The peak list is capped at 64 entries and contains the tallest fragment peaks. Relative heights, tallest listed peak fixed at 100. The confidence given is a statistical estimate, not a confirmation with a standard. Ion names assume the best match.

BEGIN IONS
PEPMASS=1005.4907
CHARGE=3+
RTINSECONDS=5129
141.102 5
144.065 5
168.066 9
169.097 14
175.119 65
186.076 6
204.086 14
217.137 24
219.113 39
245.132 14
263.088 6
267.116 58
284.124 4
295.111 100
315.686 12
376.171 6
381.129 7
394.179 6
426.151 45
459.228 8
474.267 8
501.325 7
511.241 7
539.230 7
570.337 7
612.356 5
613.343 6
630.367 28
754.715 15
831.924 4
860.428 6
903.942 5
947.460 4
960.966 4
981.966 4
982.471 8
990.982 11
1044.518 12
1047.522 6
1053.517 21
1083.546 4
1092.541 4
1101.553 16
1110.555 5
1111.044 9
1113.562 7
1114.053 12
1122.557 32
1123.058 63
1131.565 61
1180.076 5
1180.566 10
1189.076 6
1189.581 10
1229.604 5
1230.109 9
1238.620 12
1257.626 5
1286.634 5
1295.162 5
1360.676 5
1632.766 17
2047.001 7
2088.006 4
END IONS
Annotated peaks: y1 +R = 175.12; y4 +GLR = 501.33; y5 +E = 630.37; y5++ = 315.69; y14++ = 831.92; y15++ +G = 860.43; y16++ +S = 903.94; y17++ +S = 947.46; y18++ +S = 990.98; y19++ +I = 1047.52; y21++ +PA = 1131.57; y22++ +D = 1189.08; y23++ +V = 1238.62; y24++ +I = 1295.16; y25++ +M = 1360.68; b2 +YM = 295.11; b3 +M = 426.15; b4 +I = 539.23; y5-H2O = 612.36; y5-NH3 = 613.34; y18-H2O++ = 981.97; y18-NH3++ = 982.47; y21-H2O++ = 1122.56; y21-NH3++ = 1123.06; y22-H2O++ = 1180.08; y22-NH3++ = 1180.57; y23-H2O++ = 1229.60; y23-NH3++ = 1230.11; y24-NH3++ = 1286.63; a2 = 267.12; a4 = 511.24; internal PA-CO = 141.10; internal PA = 169.10; internal MI-CO = 217.14; internal MI = 245.13; internal MM = 263.09; internal DPA = 284.12; internal MMI = 376.17; internal MIVD = 459.23; y22++ M+1 = 1189.58
Top candidate: YMMIVDPAISSSGPPGSYRPYDEGLRR - confident, 99%
Mods: none | Molecular formula: C132H204N36O41S2 | Mass error: +2.5 ppm | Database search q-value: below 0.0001 | Organism: Equus caballus | Observed mass: 3013.450 Da | Order not shown by the fragments: Y1-M2, P7-A8, P14-D22, G24-R26

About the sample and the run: Biological source: Equus caballus. The study examines systemic proteome changes in early equine pregnancy by comparing blood plasma from pregnant and non-pregnant Thoroughbred mares at day 14 after ovulation. Plasma results were aligned with proteomes of uterine fluid (histotroph) and conceptus yolk sac fluid from 14-day pregnant mares. The proteins underwent trypsin digestion. Fragment ions were generated by HCD.